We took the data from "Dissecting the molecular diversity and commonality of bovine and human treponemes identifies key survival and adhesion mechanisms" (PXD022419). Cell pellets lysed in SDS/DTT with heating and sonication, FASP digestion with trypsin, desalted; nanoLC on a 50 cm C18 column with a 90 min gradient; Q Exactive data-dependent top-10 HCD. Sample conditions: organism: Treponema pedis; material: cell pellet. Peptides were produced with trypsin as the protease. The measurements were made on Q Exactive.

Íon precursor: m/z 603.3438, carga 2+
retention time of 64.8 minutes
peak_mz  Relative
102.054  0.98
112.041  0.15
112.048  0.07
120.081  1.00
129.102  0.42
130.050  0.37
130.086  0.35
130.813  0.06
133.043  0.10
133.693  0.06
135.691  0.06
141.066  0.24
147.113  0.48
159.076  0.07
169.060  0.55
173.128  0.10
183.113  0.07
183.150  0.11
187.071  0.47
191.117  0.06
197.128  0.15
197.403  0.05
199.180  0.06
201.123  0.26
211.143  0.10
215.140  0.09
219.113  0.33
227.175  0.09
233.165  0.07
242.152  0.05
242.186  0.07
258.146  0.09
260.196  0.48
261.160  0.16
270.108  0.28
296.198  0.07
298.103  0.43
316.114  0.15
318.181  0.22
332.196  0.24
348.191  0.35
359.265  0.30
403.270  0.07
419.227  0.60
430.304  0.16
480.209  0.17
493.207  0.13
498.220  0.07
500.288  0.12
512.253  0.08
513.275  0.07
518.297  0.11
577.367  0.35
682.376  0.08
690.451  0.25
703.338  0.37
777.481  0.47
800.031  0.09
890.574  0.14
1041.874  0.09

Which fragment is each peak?
y(1) = 147.113, y(2) = 260.196, y(3) = 359.265, y(4) = 430.304, y(5) = 577.367, y(6) = 690.451, y(7) = 777.481, y(8) = 890.574, b(2) = 187.071, b(3) = 316.114, y(1)-18 = 129.102, y(1)-17 = 130.086, y(2)-18 = 242.186, b(2)-18 = 169.060, b(3)-18 = 298.103, b(5)-18 = 498.220, a(1) = 102.054, a(2) = 159.076, int. LS-28 = 173.128, int. LS-18 = 183.113, int. FA-28 = 191.117, int. LS = 201.123, int. FA = 219.113, int. LF-28 = 233.165, int. LF = 261.160, int. FAV = 318.181, int. LFA = 332.196, int. SLF = 348.191, int. SLFA = 419.227, F immonium = 120.081

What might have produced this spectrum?
#1 EGELSLFAVLK: secure

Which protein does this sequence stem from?
Oleoyl-ACP hydrolase (TPE_1742, S6A491, Treponema pedis), residues 17 to 27.

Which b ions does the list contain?
b2 and b3.

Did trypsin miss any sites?
None were missed.